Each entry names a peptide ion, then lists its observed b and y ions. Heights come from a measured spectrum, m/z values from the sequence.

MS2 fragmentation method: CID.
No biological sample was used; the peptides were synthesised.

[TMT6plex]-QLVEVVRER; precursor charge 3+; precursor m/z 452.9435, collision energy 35
(175.119 0.19) [y1]
(230.635 0.04) [y3^2]
(280.169 0.03) [y4^2]
(304.162 0.07) [y2]
(329.703 1.00) [y5^2]
(358.229 0.18) [b1]
(394.225 0.04) [y6^2]
(460.263 0.02) [y3]
(471.313 0.36) [b2]
(527.335 0.20) [b7^2]
(559.331 0.05) [y4]
(570.381 0.21) [b3]
(591.856 0.40) [b8^2]
(658.399 0.03) [y5]
(699.424 0.46) [b4]
(787.442 0.02) [y6]
(798.492 0.05) [b5]
(897.561 0.02) [b6]

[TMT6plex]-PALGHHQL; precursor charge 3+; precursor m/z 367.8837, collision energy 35
(132.102 0.06) [y1]
(260.160 0.07) [y2]
(267.643 0.13) [y4^2]
(296.154 0.16) [y5^2]
(327.223 0.02) [b1]
(353.216 0.83) [b5^2]
(397.219 0.07) [y3]
(398.260 0.59) [b2]
(421.745 0.72) [b6^2]
(485.775 1.00) [b7^2]
(511.344 0.13) [b3]
(534.278 0.09) [y4]
(568.366 0.11) [b4]
(591.300 0.18) [y5]
(704.384 0.01) [y6]
(705.424 0.13) [b5]

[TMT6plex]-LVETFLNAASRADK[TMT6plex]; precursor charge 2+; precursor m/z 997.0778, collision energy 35
(343.254 0.11) [b1]
(376.276 0.41) [y1]
(442.323 0.09) [b2]
(474.277 0.02) [y7^2]
(491.303 0.03) [y2]
(562.340 0.03) [y3]
(571.365 0.23) [b3]
(587.841 0.02) [y9^2]
(661.375 0.03) [y10^2]
(672.413 0.11) [b4]
(711.899 0.13) [y11^2]
(716.411 0.09) [b11^2]
(718.441 0.03) [y4]
(751.930 0.05) [b12^2]
(776.420 0.02) [y12^2]
(805.473 0.08) [y5]
(809.444 1.00) [b13^2]
(819.481 0.18) [b5]
(825.954 0.07) [y13^2]
(876.510 0.10) [y6]
(932.565 0.19) [b6]
(947.547 0.16) [y7]
(1046.608 0.11) [b7]
(1061.590 0.13) [y8]
(1117.646 0.08) [b8]
(1174.674 0.14) [y9]
(1188.683 0.07) [b9]
(1275.715 0.08) [b10]
(1321.743 0.13) [y10]
(1422.790 0.16) [y11]
(1431.816 0.04) [b11]
(1502.853 0.03) [b12]
(1551.833 0.12) [y12]
(1617.880 0.55) [b13]
(1650.901 0.17) [y13]

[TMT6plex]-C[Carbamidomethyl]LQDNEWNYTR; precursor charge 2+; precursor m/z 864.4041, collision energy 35
(390.201 0.14) [b1]
(439.230 0.04) [y3]
(503.285 0.11) [b2]
(553.273 0.06) [y4]
(631.344 0.13) [b3]
(669.807 0.01) [y10^2]
(739.352 0.37) [y5]
(746.370 1.00) [b4]
(982.438 0.92) [y7]
(989.456 0.37) [b6]
(1097.465 0.14) [y8]
(1175.535 0.11) [b7]
(1225.523 0.12) [y9]
(1289.578 0.12) [b8]
(1338.607 0.15) [y10]
(1452.641 0.07) [b9]
(1553.689 0.07) [b10]

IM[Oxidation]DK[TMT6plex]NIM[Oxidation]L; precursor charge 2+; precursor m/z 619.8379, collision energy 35
(261.127 0.08) [b2]
(279.137 0.18) [y2]
(367.209 0.01) [b4^2]
(376.154 0.06) [b3]
(392.221 0.05) [y3]
(424.231 0.04) [b5^2]
(432.265 0.04) [y5^2]
(480.773 0.12) [b6^2]
(489.778 0.11) [y6^2]
(506.264 0.07) [y4]
(554.291 1.00) [b7^2]
(563.296 0.38) [y7^2]
(733.412 0.08) [b4]
(847.455 0.09) [b5]
(863.522 0.05) [y5]
(960.539 0.38) [b6]
(978.549 0.11) [y6]

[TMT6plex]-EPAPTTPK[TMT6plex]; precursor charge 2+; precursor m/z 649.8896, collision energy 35
(359.213 0.73) [b1]
(376.276 0.09) [y1]
(386.742 0.09) [y5^2]
(456.266 0.08) [b2]
(470.787 0.07) [y7^2]
(473.328 0.52) [y2]
(527.303 0.24) [b3]
(574.376 0.08) [y3]
(675.424 0.01) [y4]
(725.403 0.04) [b5]
(772.477 0.38) [y5]
(826.451 0.16) [b6]
(843.514 0.05) [y6]
(923.504 0.02) [b7]
(940.567 1.00) [y7]

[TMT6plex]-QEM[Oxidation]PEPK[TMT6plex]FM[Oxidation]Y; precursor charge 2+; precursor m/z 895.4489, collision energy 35
(358.229 0.26) [b1]
(465.751 0.02) [y5^2]
(476.185 0.02) [y3]
(487.271 1.00) [b2]
(530.273 0.02) [y6^2]
(578.799 0.04) [y7^2]
(634.307 0.52) [b3]
(652.317 0.03) [y8^2]
(657.860 0.44) [b7^2]
(716.838 0.03) [y9^2]
(731.360 0.43) [b4]
(804.912 0.55) [b9^2]
(833.443 0.27) [y4]
(860.402 0.63) [b5]
(930.496 0.79) [y5]
(957.455 0.01) [b6]
(1059.538 0.04) [y6]
(1156.591 0.62) [y7]
(1303.626 0.29) [y8]
(1314.713 0.04) [b7]
(1432.669 0.11) [y9]
(1461.781 0.03) [b8]

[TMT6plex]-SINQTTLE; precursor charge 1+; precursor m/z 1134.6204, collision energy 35
(317.202 0.05) [b1]
(430.286 0.30) [b2]
(544.329 0.47) [b3]
(591.298 0.02) [y5]
(672.388 0.81) [b4]
(773.435 0.67) [b5]
(874.483 1.00) [b6]
(987.567 0.67) [b7]

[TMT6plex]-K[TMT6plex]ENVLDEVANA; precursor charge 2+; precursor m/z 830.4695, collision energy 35
(521.837 0.08) [b5^2]
(579.350 0.77) [b6^2]
(587.428 0.03) [b1]
(643.871 0.63) [b7^2]
(693.406 0.72) [b8^2]
(716.471 0.04) [b2]
(728.924 0.66) [b9^2]
(785.946 1.00) [b10^2]
(929.582 0.03) [b4]
(1042.666 0.05) [b5]
(1157.693 0.06) [b6]
(1286.736 0.04) [b7]
(1385.804 0.03) [b8]
(1456.841 0.02) [b9]